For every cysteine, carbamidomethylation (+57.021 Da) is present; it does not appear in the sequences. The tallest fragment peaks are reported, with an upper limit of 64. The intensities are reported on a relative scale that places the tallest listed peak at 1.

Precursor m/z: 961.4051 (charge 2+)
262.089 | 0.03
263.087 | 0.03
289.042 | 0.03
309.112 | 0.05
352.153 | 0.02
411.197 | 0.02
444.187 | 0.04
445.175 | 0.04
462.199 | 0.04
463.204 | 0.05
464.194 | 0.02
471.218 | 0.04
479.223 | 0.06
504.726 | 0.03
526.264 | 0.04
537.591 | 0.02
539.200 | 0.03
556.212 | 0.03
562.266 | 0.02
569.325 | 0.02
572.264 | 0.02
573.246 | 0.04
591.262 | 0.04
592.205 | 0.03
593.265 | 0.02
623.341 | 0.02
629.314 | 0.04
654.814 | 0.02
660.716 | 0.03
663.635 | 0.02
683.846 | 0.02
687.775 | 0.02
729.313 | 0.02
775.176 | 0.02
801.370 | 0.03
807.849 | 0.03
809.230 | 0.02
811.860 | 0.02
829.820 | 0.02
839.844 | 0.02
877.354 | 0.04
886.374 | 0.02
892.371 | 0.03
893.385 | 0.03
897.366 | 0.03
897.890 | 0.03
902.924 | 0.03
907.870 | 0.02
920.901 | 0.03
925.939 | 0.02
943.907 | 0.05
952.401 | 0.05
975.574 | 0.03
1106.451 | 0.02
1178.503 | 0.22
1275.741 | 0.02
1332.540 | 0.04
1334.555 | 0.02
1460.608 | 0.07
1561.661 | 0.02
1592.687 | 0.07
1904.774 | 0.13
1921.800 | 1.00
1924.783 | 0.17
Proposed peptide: M(+15.99)NSLQPEDTGTYYCAR
Confidence in the match: 90%
Mods: oxidation on M1; Molecular formula: C79H120N22O30S2; Monoisotopic mass: 1920.7982 Da; Intensity explained: 40%; Bonds covered: 4 of 15; Protein: Ig-like domain-containing protein (A0ABK0L7A2); Organism: Rattus norvegicus; Observed mass: 1920.796 Da; Stretches of unproven order: M1-N2, S3-L4, P6-E7, D8-R16
Peak annotations: parent 1921.800, y(12) 1460.608, parent-H2O++ 952.401, b(4)-H2O 444.187, b(4) 462.199, y(11) 1332.540, b(4)-NH3 445.175, b(2) 262.089, y(9) 1106.451

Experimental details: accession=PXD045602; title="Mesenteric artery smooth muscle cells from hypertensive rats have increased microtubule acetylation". The sample analysed here came from Rattus norvegicus. Experimental condition: material: mesenteric artery; extract: anti-acetylated tubulin immunoprecipitation, trypsin and Glu-C digest. Proteolytic enzyme: trypsin. The mass spectrometer used for acquisition was timsTOF Pro. These are deconvoluted peaks, so an ion of higher charge, the precursor included, can appear at its 1+ m/z.